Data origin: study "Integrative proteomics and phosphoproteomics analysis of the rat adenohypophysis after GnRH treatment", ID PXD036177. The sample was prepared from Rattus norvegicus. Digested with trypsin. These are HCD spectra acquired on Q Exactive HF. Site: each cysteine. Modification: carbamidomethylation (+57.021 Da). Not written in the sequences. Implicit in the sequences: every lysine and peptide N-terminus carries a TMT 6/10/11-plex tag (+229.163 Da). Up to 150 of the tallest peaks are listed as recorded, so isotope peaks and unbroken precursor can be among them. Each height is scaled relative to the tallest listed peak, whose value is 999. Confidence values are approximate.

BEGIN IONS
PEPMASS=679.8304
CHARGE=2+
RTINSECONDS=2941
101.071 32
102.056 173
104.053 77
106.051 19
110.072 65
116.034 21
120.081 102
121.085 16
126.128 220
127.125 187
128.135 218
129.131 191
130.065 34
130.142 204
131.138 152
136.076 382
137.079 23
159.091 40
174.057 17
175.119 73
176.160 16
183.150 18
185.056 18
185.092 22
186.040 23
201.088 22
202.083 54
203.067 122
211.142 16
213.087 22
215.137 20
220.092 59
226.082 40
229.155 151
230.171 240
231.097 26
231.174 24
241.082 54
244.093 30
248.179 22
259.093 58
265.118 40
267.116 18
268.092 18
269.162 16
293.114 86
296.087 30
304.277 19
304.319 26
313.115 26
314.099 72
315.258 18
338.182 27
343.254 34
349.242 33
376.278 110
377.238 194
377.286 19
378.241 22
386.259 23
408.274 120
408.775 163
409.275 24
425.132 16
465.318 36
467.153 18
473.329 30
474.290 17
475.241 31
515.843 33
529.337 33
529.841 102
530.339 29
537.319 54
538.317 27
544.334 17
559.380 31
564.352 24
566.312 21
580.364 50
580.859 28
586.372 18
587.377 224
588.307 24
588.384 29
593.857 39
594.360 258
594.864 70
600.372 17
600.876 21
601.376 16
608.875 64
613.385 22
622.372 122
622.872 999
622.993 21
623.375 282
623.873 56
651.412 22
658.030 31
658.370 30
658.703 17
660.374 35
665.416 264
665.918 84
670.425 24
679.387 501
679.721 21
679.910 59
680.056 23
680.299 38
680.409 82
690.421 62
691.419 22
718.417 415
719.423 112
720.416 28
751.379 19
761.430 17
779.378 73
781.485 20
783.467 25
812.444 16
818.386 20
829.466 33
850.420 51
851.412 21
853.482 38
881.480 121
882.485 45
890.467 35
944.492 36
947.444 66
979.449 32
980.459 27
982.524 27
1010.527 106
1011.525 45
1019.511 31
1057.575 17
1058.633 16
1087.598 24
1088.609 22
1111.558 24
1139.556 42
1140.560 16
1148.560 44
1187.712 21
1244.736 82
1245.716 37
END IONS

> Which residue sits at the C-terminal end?
Serine [S].

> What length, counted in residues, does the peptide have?
A total of 9 residues.

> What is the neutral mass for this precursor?
1357.646 Da = 2 × (m/z − 1.00728).

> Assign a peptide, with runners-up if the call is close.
{"FPLMYEENS": "99%"}

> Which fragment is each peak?
y1 at 106.051, y2 at 220.092, b1 at 377.238, b2 at 474.290, b3 at 587.377, b4 at 718.417, b5 at 881.480, b6 at 1010.527, b7 at 1139.556, y2-H2O at 202.083, y2-NH3 at 203.067, a1 at 349.242, a3 at 559.380, a4 at 690.421, a5 at 853.482, a6 at 982.524, immonium E at 102.056, immonium M at 104.053, immonium F at 120.081, immonium Y at 136.076, whole tag at 230.171, reporter at 126.128, reporter at 127.125, reporter at 128.135, reporter at 129.131, reporter at 130.142, reporter at 131.138, immonium F 13C at 121.085, immonium Y 13C at 137.079, whole tag 13C at 231.174, b1 13C at 378.241, b3 13C at 588.384, a4 13C at 691.419, b4 13C at 719.423, b5 13C at 882.485, b6 13C at 1011.525, b7 13C at 1140.560

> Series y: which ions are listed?
y1 and y2.

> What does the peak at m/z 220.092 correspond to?
What appears at m/z 220.092 is y2, namely the last 2 residues (NS), charge 1+.